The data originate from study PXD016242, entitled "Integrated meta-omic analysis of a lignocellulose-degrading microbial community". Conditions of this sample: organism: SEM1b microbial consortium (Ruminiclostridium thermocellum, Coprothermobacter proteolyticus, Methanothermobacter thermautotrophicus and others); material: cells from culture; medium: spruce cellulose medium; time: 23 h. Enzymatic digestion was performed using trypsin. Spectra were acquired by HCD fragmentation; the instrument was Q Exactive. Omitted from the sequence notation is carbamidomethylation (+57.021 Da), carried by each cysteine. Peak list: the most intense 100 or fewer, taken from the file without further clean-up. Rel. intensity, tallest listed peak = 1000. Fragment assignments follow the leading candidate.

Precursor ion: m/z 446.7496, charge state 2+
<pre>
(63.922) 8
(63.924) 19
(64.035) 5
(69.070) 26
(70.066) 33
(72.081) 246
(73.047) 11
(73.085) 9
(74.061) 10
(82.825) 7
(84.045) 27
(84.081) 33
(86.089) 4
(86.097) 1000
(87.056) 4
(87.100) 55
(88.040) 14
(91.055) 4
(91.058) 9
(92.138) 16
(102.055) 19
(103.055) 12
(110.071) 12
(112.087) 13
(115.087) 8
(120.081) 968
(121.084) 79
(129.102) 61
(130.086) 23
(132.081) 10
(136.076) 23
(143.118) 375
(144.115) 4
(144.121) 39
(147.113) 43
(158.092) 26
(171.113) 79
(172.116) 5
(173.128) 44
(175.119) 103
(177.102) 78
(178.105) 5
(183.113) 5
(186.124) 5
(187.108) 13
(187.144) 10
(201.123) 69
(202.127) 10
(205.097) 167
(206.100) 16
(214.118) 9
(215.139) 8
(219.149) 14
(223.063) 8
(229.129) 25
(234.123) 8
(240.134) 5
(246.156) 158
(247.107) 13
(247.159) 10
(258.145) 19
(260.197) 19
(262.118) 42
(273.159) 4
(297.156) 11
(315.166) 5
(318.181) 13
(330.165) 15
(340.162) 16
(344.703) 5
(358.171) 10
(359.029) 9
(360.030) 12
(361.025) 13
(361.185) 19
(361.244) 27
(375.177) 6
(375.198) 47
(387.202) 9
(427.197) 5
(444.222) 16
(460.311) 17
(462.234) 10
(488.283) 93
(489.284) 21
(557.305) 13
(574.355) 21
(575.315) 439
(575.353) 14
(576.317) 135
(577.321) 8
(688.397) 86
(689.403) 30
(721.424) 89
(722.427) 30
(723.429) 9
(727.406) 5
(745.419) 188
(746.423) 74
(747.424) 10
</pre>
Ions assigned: y1 (175.119), y2 (246.156), y3 (375.198), y4 (488.283), y5 (575.315), y6 (688.397), y6²⁺ (344.703), y7 (745.419), b2 (205.097), b3 (318.181), y1-NH3 (158.092), y2-NH3 (229.129), y3-NH3 (358.171), y5-H2O (557.305), y7-H2O (727.406), b4-H2O (387.202), a2 (177.102), int. GI-CO (143.118), int. GI (171.113), int. IS-CO (173.128), int. IS-H2O (183.113), int. IS (201.123), int. GIS-H2O (240.134), int. GIS (258.145), int. SLE (330.165), imm. E-H2O (84.045), imm. L/I (86.097), imm. E (102.055), imm. R-NH3 (112.087), imm. F (120.081), imm. L/I+i (87.100), imm. F+i (121.084), int. GI-CO+i (144.121), int. GI+i (172.116), a2+i (178.105), int. IS+i (202.127), b2+i (206.100), y2+i (247.159), y4+i (489.284), y5+i (576.317), y5+2i (577.321), y6+i (689.403), y7+i (746.423), y7+2i (747.424)
Shortlist:
  FGISLEAR	98%
Mods: none; Theoretical neutral mass: 891.4814 Da; Precursor error: +3.6 ppm; Intensity explained: 80%; Observed mass: 891.485 Da